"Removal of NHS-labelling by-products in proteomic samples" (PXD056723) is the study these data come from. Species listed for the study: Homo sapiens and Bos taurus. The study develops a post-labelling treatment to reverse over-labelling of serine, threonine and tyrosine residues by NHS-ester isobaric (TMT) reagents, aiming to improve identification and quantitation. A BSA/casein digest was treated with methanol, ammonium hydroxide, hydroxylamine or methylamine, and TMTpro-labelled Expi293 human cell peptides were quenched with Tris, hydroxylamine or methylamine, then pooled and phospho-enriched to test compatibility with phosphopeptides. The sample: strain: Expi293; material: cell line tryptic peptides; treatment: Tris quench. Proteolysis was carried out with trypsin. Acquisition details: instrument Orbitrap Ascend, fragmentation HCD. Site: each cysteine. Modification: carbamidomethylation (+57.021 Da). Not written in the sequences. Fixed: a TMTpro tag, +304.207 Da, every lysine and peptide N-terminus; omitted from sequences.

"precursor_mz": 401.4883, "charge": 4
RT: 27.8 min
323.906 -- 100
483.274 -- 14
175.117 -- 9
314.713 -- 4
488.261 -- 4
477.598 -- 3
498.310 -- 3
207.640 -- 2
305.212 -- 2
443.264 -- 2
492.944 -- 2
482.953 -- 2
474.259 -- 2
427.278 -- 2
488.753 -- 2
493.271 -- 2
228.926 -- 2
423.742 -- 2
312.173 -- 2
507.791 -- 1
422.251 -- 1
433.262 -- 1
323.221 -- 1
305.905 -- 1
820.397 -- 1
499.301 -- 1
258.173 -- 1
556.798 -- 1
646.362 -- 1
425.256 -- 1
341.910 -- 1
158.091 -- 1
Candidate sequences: {"QREQEIALRR": "very high, 99%"}
Modifications: only the fixed ones | Molecular formula: C61[13C]7H120N22[15N]2O20 | Share of listed intensity explained: 18% | Bond coverage: 7 of 9 | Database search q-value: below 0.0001 | Order not shown by the fragments: A7-R9
Assignments: 158.091 y1-NH3, 175.117 y1, 258.173 y4++, 305.212 intact tag, 314.713 y5++, 423.742 b4++, 427.278 y3-NH3, 433.262 b1, 443.264 y7++, 488.261 b5++, 498.310 y4-NH3, 507.791 y8++